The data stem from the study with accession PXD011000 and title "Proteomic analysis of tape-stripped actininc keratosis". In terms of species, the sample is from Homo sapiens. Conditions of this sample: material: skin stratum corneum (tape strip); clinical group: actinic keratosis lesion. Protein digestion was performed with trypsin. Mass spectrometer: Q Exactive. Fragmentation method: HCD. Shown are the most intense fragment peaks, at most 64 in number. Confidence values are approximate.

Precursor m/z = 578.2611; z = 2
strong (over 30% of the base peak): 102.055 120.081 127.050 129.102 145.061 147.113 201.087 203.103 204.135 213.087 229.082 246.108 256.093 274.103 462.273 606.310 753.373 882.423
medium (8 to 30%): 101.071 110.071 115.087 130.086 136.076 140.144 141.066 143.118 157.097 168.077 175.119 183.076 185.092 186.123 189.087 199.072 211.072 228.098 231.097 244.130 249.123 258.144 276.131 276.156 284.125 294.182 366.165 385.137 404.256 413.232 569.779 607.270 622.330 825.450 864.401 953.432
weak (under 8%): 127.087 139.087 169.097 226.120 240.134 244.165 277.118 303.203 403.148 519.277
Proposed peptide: [Carbamidomethyl]-DTEFSDKEK
Reliability: 65%
Alternatives: D[Carbamidomethyl]TEFSDKEK, probability 5%
Localization is not certain.
Precursor neutral mass: 1154.508 Da
Fragment matches under the best match:
mz,ion
147.11,y1
276.16,y2
404.26,y3
519.28,y4
606.31,y5
753.37,y6
882.42,y7
274.10,b2
403.15,b3
129.10,y1-H2O
130.09,y1-NH3
258.14,y2-H2O
864.40,y7-H2O
256.09,b2-H2O
385.14,b3-H2O
145.06,a1
246.11,a2
102.06,imm. E
120.08,imm. F